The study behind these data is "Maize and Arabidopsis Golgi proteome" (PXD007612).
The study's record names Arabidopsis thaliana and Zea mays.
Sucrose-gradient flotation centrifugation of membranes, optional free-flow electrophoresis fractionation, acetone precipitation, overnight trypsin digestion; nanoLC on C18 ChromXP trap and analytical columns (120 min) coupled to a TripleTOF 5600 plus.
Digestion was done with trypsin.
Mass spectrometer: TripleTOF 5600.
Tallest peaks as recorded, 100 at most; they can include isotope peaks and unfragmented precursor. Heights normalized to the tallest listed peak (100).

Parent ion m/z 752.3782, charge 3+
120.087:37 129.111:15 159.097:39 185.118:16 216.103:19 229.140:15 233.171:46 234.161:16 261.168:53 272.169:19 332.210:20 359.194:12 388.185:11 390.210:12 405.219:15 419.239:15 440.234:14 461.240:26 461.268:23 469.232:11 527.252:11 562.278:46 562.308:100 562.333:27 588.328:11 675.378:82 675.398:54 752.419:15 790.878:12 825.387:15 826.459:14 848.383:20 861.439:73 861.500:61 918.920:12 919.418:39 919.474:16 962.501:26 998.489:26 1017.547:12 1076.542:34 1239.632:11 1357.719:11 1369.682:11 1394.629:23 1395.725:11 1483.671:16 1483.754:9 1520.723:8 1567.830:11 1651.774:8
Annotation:
imm R	129.11
a2+	233.17
b2+	261.17
int. TASQ	388.19
y3+	390.21
b4+	419.24
y4+	461.24
y5+	562.31
y6+	675.38
b14++	790.88
y7+	861.44
y16++	918.92
y17++	962.50
b10-H2O+	998.49
y9+	1076.54
y10+	1239.63
b13+	1394.63
y12+	1483.67
y14-NH3+	1651.77
Assignment: FLASPAGKDEYSQWITASQR
Match confidence: confident, 99%
Runners-up: none found
Elemental formula: C101H151N27O32
Precursor mass error: +4.8 ppm
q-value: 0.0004
Residues the ladder does not order: F1-L2, P5-K8, D9-E10, S12-Q13, S18-R20